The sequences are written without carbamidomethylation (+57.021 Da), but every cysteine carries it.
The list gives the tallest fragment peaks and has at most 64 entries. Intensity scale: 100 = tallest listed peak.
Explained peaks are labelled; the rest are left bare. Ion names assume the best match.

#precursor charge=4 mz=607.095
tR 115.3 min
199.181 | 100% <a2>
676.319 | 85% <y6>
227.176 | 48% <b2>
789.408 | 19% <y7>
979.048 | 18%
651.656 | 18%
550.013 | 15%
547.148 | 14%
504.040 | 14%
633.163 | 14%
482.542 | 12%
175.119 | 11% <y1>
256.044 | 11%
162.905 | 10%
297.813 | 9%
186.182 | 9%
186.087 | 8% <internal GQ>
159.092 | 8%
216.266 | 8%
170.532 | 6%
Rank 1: LLLLAGVDRLDKDLTIGQMQGR - 0.60; else anything else - 0.40

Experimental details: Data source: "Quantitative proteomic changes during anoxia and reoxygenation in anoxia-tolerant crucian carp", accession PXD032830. Sample details: organism: Carassius carassius. Enzymatic digestion was performed using trypsin. Mass spectrometer: Q Exactive.